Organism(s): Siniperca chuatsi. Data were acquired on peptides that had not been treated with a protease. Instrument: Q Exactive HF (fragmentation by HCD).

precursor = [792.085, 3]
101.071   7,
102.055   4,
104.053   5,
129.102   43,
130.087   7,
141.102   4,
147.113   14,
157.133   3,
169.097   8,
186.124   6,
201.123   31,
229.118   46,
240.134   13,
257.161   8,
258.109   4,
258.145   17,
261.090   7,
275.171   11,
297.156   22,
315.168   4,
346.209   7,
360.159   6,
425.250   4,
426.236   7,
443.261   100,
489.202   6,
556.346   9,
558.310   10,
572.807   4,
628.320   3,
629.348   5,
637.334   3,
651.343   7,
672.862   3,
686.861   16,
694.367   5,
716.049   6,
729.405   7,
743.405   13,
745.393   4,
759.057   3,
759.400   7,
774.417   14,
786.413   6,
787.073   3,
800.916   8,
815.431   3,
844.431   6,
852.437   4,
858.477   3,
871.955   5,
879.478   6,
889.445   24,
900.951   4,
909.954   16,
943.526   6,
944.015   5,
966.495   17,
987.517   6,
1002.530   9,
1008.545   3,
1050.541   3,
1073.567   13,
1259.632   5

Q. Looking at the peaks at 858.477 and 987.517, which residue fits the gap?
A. The two peaks differ by 129.040; this matches glutamate (E), residue mass 129.043.

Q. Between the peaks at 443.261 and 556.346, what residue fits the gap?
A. Gap 113.085: leucine or isoleucine (L/I), residue mass 113.084.

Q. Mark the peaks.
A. y1 = 147.113, y2 = 275.171, y3 = 346.209, y4 = 443.261, y5 = 556.346, y7 = 774.417, y8 = 889.445, y9 = 1002.530, y10 = 1073.567, y12 = 1259.632, y13++ = 694.367, y15++ = 815.431, y16++ = 879.478, y17++ = 943.526, y19+++ = 716.049, y20+++ = 759.057, b2 = 229.118, b3 = 360.159, b4 = 489.202, b6 = 745.393, b7 = 858.477, b8 = 987.517, b9++ = 558.310, b11++ = 651.343, b12++ = 686.861, b13++ = 743.405, b14++ = 800.916, b15++ = 844.431, b16++ = 909.954, b17++ = 966.495, b19++ = 1050.541, y1-H2O = 129.102, y1-NH3 = 130.087, y2-H2O = 257.161, y2-NH3 = 258.145, y4-H2O = 425.250, y4-NH3 = 426.236, b16-H2O++ = 900.951, a2 = 201.123, p-NH3+++ = 786.413, internal PA-CO = 141.102, internal PA = 169.097, internal KG = 186.124, internal GEA = 258.109, internal EM = 261.090, internal PAQ = 297.156, internal EKG = 315.168, Q immonium = 101.071, E immonium = 102.055, M immonium = 104.053

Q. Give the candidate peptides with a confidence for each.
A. VEMEKKLEKGEAIDSMIPAQK (almost certain, 99%)